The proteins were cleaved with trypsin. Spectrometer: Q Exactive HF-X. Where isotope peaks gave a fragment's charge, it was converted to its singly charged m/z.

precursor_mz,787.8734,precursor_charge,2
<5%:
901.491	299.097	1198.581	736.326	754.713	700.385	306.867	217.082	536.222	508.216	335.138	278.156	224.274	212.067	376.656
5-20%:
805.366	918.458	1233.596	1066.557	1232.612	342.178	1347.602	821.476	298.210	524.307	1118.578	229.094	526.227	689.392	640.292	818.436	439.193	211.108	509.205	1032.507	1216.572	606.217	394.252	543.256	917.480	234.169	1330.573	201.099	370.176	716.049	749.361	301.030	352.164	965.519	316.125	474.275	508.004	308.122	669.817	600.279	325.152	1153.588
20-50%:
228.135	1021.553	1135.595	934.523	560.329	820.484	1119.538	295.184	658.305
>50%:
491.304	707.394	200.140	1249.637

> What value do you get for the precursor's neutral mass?
1573.732 Da, which is the difference m/z − 1.00728 multiplied by 2.

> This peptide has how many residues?
It contains 13 residues.

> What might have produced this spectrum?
{"NLNNSNLFS[+79.9663]PVNR[+6.0201]": 0.99}

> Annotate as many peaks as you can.
295.184 [y2 +NR[+6.0201]], 394.252 [y3 +V], 491.304 [y4 +P], 658.305 [y5 +S[+79.9663]], 805.366 [y6 +F], 918.458 [y7 +L], 1032.507 [y8 +N], 1119.538 [y9 +S], 1347.602 [y11 +NN], 228.135 [b2 +NL], 342.178 [b3 +N], 543.256 [b5 +NS], 278.156 [y2-17], 474.275 [y4-17], 560.329 [y5-98], 640.292 [y5-18], 707.394 [y6-98], 820.484 [y7-98], 934.523 [y8-98], 1021.553 [y9-98], 1135.595 [y10-98], 1249.637 [y11-98], 211.108 [b2-17], 325.152 [b3-17], 439.193 [b4-17], 526.227 [b5-17], 200.140 [a2], 201.099 [int. NN-28], 229.094 [int. NN], 316.125 [int. NNS]

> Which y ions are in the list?
y2, y3, y4, y5, y6, y7, y8, y9 and y11.

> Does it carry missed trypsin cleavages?
Missed sites: 0.